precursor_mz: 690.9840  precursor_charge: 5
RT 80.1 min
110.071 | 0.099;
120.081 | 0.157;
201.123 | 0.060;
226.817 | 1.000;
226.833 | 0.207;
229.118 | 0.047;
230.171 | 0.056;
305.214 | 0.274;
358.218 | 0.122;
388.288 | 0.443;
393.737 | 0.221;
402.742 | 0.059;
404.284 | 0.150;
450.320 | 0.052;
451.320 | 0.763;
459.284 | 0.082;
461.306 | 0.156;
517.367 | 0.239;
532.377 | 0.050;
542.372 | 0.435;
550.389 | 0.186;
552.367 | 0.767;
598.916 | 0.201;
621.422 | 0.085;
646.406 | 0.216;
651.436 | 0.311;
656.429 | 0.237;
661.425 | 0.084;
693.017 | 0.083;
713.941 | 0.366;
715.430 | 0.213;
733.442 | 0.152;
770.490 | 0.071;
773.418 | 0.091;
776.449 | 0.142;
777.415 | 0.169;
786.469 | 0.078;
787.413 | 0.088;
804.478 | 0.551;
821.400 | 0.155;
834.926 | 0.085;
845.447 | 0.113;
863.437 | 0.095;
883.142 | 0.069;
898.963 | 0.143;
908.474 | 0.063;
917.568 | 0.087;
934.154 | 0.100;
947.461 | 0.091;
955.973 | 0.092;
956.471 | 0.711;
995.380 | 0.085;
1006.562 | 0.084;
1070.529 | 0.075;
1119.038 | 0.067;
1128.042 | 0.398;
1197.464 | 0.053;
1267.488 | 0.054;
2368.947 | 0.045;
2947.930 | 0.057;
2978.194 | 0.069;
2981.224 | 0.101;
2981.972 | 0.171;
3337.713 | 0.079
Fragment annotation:
mz,ion
451.320,y1 +K[TMTpro]
552.367,y2 +T
651.436,y3 +V
542.372,y4++ +K[TMTpro]
598.916,y5++ +L
656.429,y6++ +D
713.941,y7++ +D
770.490,y8++ +I
1006.562,y13++
845.447,y18+++
883.142,y19+++ +I
404.284,b1 +[TMTpro]-V
517.367,b2 +L
646.406,b3 +E
733.442,b4 +S
804.478,b5 +A
917.568,b6 +I
777.415,b12++
834.926,b13++ +D
863.437,b14++ +G
898.963,b15++ +A
956.471,b16++ +D
1070.529,b18++ +ID
1128.042,b19++ +D
934.154,b21+++ +LK[TMTpro]
715.430,b4-H2O
786.469,b5-H2O
947.461,b16-H2O++
1119.038,b19-H2O++
201.123,int(VT)
229.118,int(DI)
532.377,int(K[TMTpro]V)
661.425,int(DLK[TMTpro])
776.449,int(DDLK[TMTpro])
110.071,immonium H
305.214,whole tag
Sequences that fit:
* [TMTpro]-VLESAIANAEHNDGADIDDLK[TMTpro]VTK[TMTpro] | 99%
Chemical formula: C131[13C]21H251N33[15N]6O50
Calculated mass: 3449.8824 Da
Bond coverage: 19 of 23
Observed mass: 3449.884 Da

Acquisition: The digesting enzyme was trypsin. These spectra were measured on Orbitrap Fusion Lumos.